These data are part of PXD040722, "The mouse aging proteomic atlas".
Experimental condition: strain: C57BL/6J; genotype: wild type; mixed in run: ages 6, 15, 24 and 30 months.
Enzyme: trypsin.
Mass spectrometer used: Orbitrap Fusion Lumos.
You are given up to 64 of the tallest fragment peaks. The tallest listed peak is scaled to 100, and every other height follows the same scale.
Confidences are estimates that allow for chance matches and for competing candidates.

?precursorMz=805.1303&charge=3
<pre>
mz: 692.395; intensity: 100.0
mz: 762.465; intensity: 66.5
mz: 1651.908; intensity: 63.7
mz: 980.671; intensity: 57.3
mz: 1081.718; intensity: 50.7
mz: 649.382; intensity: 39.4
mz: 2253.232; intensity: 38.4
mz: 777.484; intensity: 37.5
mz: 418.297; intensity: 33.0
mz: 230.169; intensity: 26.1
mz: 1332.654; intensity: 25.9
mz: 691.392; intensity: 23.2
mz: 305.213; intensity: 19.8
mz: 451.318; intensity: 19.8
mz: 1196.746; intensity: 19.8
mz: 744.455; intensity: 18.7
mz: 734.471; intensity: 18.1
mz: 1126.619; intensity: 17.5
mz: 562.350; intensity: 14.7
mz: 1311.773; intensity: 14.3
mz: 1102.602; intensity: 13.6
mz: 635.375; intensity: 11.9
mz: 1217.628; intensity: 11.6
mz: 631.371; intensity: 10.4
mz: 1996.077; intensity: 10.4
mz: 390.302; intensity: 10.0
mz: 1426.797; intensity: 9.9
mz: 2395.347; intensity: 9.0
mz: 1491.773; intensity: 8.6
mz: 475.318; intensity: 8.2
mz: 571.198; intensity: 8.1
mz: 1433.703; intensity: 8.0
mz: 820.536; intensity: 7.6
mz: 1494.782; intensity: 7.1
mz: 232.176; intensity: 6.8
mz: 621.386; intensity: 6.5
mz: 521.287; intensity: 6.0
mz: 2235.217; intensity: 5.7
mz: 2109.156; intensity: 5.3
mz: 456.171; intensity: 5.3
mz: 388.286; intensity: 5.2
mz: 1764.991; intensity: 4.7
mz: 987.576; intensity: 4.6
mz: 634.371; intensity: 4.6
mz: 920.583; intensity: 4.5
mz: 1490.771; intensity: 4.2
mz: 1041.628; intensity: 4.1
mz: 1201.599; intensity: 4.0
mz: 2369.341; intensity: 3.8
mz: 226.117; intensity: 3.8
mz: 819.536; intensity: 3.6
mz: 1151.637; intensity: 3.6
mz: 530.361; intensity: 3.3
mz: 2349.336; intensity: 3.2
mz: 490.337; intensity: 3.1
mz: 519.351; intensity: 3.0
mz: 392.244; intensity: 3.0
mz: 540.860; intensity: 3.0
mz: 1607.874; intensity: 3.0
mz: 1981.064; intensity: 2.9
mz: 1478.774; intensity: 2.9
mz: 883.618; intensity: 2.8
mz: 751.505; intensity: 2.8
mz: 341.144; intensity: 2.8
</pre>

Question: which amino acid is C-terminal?
Lysine, K.

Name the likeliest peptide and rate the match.
[+304.2071]-LGSSLPQDDDTPK[+304.2071]K[+304.2071]
Est. probability: 0.99

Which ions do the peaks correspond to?
y1	451.318
y2	883.618
y3	980.671
y4	1081.718
y5	1196.746
y6	1311.773
y7	1426.797
y9	1651.908
y10	1764.991
y13	1996.077
b1	418.297
b2	475.318
b3	562.350
b4	649.382
b5	762.465
b7	987.576
b8	1102.602
b9	1217.628
b10	1332.654
b11	1433.703
b4-H2O	631.371
b5-H2O	744.455
a1	390.302
a4	621.386
a5	734.471
int. PQ	226.117
int. PQD	341.144
int. PQDD	456.171
int. PK[+304.2071]	530.361
int. PQDDD	571.198
cleaved tag	305.213

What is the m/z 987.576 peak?
It is b7 at m/z 987.576: the first 7 residues (LGSSLPQ), charge 1+.